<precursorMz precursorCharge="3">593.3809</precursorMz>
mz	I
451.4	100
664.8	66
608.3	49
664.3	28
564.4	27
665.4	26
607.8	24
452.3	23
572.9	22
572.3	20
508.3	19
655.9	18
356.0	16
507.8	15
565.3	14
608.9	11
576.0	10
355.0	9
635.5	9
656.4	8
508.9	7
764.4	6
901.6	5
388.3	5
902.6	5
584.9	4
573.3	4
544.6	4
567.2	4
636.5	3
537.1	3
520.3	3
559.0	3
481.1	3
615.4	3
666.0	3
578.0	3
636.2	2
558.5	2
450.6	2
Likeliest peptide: (tmtpro)-AALDLIIEAIK(tmtpro) (favoured) / (tmtpro)-AALDLILEAIK(tmtpro) (outside chance)
I/L variants: identical fragment masses.
Neutral mass: 1777.121 Da
Assigned peaks for the first candidate: 451.4 [y1] | 452.3 [y1 M+1] | 508.3 [b7^2+] | 564.4 [y2] | 572.3 [b8^2+] | 608.3 [b9^2+] | 635.5 [y3] | 664.8 [b10^2+] | 764.4 [y4] | 901.6 [b6]

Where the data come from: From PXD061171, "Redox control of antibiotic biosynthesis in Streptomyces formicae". The material is from Streptomyces formicae. Sample details: material: whole-cell biomass; medium: SFM agar; time: 5 days growth. Protein digestion was performed with trypsin. Fragmentation was carried out by CID, with Orbitrap Eclipse as the instrument. Expect fragment mass errors of up to 0.5 m/z.